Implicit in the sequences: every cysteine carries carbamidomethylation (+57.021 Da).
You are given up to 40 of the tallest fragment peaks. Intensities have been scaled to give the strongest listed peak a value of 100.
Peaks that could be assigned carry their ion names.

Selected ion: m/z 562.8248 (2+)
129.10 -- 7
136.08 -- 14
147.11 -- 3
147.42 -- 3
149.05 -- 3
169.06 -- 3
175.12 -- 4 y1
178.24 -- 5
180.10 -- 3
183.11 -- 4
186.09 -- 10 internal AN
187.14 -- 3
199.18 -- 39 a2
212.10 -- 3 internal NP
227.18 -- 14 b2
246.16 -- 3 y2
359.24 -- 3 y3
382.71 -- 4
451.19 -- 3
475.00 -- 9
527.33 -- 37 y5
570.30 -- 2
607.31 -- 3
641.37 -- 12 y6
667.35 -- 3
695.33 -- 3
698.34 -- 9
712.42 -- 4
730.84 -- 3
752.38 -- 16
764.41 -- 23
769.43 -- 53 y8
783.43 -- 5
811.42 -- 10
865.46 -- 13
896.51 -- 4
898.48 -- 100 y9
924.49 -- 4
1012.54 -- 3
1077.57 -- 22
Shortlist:
1. LLEGANPAIAR	99%
Mods: none
Chemical formula: C49H85N15O15
Backbone bonds with an ion: 7 of 10
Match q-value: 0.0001
Order taken from the database: G4-A5, P7-A8

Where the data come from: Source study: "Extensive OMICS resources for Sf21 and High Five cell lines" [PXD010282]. Species listed for the study: Spodoptera frugiperda and Trichoplusia ni. Conditions of this sample: strain: High Five; material: cells; extract: tryptic peptides, high pH reversed-phase prefractionated; method: MaxQuant Andromeda peak list, HCD FTMS. enzyme=trypsin. These are deconvoluted peaks, so an ion of higher charge, the precursor included, can appear at its 1+ m/z.